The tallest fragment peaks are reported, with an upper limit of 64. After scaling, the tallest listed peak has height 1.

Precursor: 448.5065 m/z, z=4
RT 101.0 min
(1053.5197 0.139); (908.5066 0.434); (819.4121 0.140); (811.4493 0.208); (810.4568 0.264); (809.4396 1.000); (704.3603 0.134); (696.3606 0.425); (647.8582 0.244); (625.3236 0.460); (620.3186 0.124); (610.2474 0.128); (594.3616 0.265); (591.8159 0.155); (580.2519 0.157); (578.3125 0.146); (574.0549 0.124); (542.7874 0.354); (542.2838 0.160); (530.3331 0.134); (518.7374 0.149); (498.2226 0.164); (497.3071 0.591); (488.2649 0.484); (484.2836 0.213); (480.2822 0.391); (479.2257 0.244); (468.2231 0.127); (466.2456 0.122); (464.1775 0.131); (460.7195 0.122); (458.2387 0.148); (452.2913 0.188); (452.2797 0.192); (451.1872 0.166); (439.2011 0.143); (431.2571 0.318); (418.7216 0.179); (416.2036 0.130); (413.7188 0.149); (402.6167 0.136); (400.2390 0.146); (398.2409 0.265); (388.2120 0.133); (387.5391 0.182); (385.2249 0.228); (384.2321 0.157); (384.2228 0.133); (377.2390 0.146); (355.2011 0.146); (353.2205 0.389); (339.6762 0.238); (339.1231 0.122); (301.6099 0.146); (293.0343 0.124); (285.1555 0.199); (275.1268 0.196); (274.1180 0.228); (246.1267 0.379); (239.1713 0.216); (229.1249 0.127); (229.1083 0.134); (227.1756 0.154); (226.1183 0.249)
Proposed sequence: LLGNVLVC(pam)VLAHHFGK
How sure: 0.99
Modified residues: propionamide on C8
Calculated monoisotopic mass: 1790.0025 Da
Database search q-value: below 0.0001
Protein match: Hemoglobin subunit beta (HBB, P68871)
Organism: Homo sapiens
Ion assignments:
(1053.5197 0.139) "none"; (908.5066 0.434) "y8"; (819.4121 0.140) "none"; (811.4493 0.208) "none"; (810.4568 0.264) "none"; (809.4396 1.000) "y7"; (704.3603 0.134) "none"; (696.3606 0.425) "y6"; (647.8582 0.244) "y11^2"; (625.3236 0.460) "y5"; (620.3186 0.124) "none"; (610.2474 0.128) "none"; (594.3616 0.265) "none"; (591.8159 0.155) "none"; (580.2519 0.157) "none"; (578.3125 0.146) "none"; (574.0549 0.124) "none"; (542.7874 0.354) "none"; (542.2838 0.160) "none"; (530.3331 0.134) "none"; (518.7374 0.149) "none"; (498.2226 0.164) "none"; (497.3071 0.591) "b5"; (488.2649 0.484) "y4"; (484.2836 0.213) "none"; (480.2822 0.391) "b5-NH3"; (479.2257 0.244) "none"; (468.2231 0.127) "none"; (466.2456 0.122) "none"; (464.1775 0.131) "none"; (460.7195 0.122) "none"; (458.2387 0.148) "none"; (452.2913 0.188) "none"; (452.2797 0.192) "none"; (451.1872 0.166) "none"; (439.2011 0.143) "none"; (431.2571 0.318) "none"; (418.7216 0.179) "none"; (416.2036 0.130) "none"; (413.7188 0.149) "none"; (402.6167 0.136) "none"; (400.2390 0.146) "none"; (398.2409 0.265) "b4"; (388.2120 0.133) "none"; (387.5391 0.182) "none"; (385.2249 0.228) "none"; (384.2321 0.157) "none"; (384.2228 0.133) "int. LGNV"; (377.2390 0.146) "none"; (355.2011 0.146) "none"; (353.2205 0.389) "none"; (339.6762 0.238) "none"; (339.1231 0.122) "none"; (301.6099 0.146) "none"; (293.0343 0.124) "none"; (285.1555 0.199) "int. LGN"; (275.1268 0.196) "none"; (274.1180 0.228) "none"; (246.1267 0.379) "none"; (239.1713 0.216) "none"; (229.1249 0.127) "none"; (229.1083 0.134) "none"; (227.1756 0.154) "b2"; (226.1183 0.249) "none"

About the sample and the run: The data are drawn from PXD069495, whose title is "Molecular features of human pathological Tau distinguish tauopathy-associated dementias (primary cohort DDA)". Derived from Homo sapiens. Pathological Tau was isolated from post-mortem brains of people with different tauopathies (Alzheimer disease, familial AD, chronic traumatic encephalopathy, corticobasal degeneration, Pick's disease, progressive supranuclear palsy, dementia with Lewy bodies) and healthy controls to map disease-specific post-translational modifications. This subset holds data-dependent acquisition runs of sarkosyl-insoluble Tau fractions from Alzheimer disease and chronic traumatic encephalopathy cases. Enzymatic digestion was performed using trypsin. Instrument for these spectra: timsTOF Pro.